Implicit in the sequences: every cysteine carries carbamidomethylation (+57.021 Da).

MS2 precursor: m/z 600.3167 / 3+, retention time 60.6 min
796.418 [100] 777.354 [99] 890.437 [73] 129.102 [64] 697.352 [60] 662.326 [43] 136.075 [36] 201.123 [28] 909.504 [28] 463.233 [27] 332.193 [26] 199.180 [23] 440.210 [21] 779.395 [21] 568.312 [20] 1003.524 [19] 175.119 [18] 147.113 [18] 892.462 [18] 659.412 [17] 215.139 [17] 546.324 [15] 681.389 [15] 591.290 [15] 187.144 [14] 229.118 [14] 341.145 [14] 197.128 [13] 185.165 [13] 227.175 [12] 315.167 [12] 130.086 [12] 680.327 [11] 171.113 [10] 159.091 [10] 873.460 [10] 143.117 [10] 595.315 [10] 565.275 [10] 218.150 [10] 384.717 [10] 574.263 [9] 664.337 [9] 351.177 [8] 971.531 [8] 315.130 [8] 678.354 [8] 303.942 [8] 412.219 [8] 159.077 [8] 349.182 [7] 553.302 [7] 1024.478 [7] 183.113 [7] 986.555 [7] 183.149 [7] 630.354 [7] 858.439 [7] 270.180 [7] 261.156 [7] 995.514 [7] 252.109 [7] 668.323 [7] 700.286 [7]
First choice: DLKPENVLLDAQMNAK
Reliability: 0.99
Chemical formula: C77H131N21O26S; Calculated mass: 1797.9295 Da; Explained intensity: 64%; Cleavages seen: 11 of 15; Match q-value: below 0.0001; Source protein: 5'-AMP-activated protein kinase catalytic subunit alpha-2 (Prkaa2, Q8BRK8); Position in protein: 139-154; Organism: Mus musculus; Order not shown by the fragments: D1-L2, K3-N6
Explained peaks: 147.113 y1 | 218.150 y2 | 332.193 y3 | 463.233 y4 | 591.290 y5 | 662.326 y6 | 777.354 y7 | 890.437 y8 | 1003.524 y9 | 229.118 b2 | 697.352 b6 | 349.182 b6(2+) | 796.418 b7 | 909.504 b8 | 129.102 y1-H2O | 130.086 y1-NH3 | 315.167 y3-NH3 | 574.263 y5-NH3 | 664.337 y12-H2O(2+) | 680.327 b6-NH3 | 779.395 b7-NH3 | 201.123 a2 | 199.180 int. LL-CO | 227.175 int. LL | 315.130 int. DAQ | 341.145 int. PEN

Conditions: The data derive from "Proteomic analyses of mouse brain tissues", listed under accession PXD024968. The origin of the sample is Mus musculus. Digest: trypsin. Spectra from Q Exactive HF, fragmentation method HCD.